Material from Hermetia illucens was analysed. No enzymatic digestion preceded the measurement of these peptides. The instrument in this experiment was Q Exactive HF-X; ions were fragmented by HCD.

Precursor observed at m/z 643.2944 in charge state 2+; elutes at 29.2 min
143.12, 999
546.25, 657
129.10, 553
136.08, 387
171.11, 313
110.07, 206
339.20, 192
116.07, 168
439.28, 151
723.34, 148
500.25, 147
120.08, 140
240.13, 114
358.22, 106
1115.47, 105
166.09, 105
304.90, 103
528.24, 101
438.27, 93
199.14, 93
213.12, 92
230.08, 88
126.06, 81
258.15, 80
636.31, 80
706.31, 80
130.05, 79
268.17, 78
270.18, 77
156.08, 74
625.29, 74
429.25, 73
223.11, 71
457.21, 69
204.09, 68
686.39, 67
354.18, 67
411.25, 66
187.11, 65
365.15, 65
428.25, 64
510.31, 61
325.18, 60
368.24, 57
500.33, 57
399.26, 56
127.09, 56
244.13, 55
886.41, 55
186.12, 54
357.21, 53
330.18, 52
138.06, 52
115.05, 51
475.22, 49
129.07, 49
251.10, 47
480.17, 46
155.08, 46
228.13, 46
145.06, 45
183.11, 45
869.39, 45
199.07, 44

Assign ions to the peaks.
y1 166.09
y2 223.11
y6 636.31
y7 723.34
y8 886.41
y11 1115.47
b2 171.11
b3 228.13
b10++ 475.22
y7-NH3 706.31
y8-NH3 869.39
a2 143.12
int(GGD) 230.08
imm(F) 120.08
imm(Y) 136.08

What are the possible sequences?
1. GIGGDYSGKNNGF - firm